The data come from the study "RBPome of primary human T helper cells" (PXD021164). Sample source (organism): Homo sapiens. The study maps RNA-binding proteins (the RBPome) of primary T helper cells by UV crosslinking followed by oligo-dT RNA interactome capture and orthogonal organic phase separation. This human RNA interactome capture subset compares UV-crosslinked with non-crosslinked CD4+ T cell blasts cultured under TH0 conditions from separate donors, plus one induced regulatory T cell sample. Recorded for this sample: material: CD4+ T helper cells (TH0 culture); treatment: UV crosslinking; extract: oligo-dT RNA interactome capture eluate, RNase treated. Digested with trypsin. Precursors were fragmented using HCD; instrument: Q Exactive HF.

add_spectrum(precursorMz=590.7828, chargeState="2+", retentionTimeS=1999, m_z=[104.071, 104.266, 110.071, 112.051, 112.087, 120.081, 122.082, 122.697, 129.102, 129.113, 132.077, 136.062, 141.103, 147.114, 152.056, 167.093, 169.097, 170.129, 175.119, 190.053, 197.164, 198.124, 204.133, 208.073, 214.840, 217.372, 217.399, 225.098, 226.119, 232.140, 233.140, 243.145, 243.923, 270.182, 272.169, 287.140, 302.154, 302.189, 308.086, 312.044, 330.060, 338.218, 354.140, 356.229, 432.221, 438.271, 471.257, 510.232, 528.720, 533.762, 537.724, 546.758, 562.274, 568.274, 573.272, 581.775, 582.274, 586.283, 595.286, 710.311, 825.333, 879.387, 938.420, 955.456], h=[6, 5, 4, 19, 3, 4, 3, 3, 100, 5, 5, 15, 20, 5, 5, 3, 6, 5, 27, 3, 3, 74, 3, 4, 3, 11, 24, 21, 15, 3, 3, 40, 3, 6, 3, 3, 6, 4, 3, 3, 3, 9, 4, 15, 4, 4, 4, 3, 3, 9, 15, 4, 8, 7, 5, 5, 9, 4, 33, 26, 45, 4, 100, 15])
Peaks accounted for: 175.12 y1; 432.22 y3; 595.29 y4; 710.31 y5; 825.33 y6; 938.42 y7; 533.76 y8²⁺; 243.15 b2; 356.23 b3; 471.26 b4; 586.28 b5; 226.12 b2-NH3; 338.22 b3-H2O; 568.27 b5-H2O; 581.78 p-H2O²⁺; 582.27 p-NH3²⁺; 112.09 imm R-NH3; 129.11 imm R
Matches:
* (cam)-GKLDDYQER	0.50
* GK(cam)LDDYQER	0.15
Neutral mass: 1179.551 Da